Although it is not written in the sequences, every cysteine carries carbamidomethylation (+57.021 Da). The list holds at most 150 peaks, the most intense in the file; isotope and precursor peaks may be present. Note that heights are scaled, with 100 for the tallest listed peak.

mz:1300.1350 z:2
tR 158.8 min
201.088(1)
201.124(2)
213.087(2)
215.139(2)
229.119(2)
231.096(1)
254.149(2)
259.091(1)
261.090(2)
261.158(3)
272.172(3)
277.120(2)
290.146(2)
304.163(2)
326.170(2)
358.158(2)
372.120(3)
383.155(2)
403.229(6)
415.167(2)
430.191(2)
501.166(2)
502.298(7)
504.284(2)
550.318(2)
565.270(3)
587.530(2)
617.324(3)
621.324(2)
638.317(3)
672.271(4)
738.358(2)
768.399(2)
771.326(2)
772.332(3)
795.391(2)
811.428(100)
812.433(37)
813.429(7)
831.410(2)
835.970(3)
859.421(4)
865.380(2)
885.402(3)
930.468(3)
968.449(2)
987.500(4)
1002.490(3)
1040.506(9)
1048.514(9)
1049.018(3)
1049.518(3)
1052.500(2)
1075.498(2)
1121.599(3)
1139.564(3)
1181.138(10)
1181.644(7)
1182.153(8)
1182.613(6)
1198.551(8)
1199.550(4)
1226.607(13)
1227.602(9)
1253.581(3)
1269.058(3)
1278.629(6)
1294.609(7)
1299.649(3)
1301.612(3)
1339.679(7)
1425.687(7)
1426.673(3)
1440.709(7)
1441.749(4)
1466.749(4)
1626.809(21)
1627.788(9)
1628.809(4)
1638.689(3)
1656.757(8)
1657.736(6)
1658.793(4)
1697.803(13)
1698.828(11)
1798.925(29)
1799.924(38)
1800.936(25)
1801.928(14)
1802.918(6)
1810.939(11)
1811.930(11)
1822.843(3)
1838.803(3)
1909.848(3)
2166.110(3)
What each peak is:
- y2, 290.146
- y3, 403.229
- y4, 502.298
- y5, 617.324
- y7, 811.428
- y9, 1040.506
- y10, 1139.564
- y11, 1226.607
- y12, 1339.679
- y13, 1440.709
- y15, 1626.809
- y16, 1697.803
- y17, 1810.939
- b2, 259.091
- b3-H2O, 372.120
- b4-H2O, 501.166
- b5-H2O, 672.271
- b6-H2O, 771.326
- b6-NH3, 772.332
- b7-NH3, 885.402
- b15-NH3, 1656.757
- a2, 231.096
- internal-LS, 201.124
- internal-DP, 213.087
- internal-TL, 215.139
- internal-LD, 229.119
- internal-EM, 261.090
- y7 M+1, 812.433
- y11 M+1, 1227.602
- y17 M+1, 1811.930
Candidate sequences:
#1 EEMEK(carb)VLAGETLSVNDPPDVLDR (prob. 70%)
#2 (carb)-EEMEKVLAGETLSVNDPPDVLDR (prob. 30%)
The doubt is over which residue is modified.
Organism: Homo sapiens; Measured neutral mass: 2598.255 Da

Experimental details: The origin of the sample is Homo sapiens. Digestion enzyme: trypsin. Fragmented using HCD.